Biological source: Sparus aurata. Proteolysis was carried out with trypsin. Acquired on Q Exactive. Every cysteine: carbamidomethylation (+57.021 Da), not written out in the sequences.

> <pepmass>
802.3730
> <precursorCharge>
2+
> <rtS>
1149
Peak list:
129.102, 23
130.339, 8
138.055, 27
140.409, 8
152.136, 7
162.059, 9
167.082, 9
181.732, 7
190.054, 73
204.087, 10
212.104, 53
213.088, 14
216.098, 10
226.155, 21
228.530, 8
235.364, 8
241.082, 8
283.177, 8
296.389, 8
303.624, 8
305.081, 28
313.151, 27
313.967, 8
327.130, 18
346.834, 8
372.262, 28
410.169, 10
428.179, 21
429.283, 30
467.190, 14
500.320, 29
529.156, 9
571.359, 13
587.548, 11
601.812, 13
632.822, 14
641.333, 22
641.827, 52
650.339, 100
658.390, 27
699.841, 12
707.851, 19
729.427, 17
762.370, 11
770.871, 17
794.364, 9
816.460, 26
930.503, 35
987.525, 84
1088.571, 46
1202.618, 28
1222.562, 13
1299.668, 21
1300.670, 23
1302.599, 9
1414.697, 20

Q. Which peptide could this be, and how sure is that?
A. (ac)-M(ox)DPNTGNSASAAGPKK - 0.99

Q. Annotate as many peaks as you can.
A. 372.26 y3; 429.28 y4; 500.32 y5; 571.36 y6; 658.39 y7; 729.43 y8; 816.46 y9; 930.50 y10; 987.53 y11; 1088.57 y12; 1202.62 y13; 601.81 y13^2; 1299.67 y14; 650.34 y14^2; 1414.70 y15; 707.85 y15^2; 190.05 b1; 305.08 b2; 129.10 y1-18; 641.33 y14-18^2; 641.83 y14-17^2; 241.08 b2-64; 162.06 a1; 212.10 PN internal; 213.09 DP internal; 216.10 NT internal; 226.16 PK internal; 283.18 GPK internal; 313.15 PNT internal; 327.13 DPN internal; 428.18 DPNT internal; 1300.67 y14 isotope

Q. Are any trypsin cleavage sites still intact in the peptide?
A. 1 skipped, after K15.

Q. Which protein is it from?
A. Diaphanous related formin 1 (DIAPH1, A0A671UCZ0), residues 1 to 16.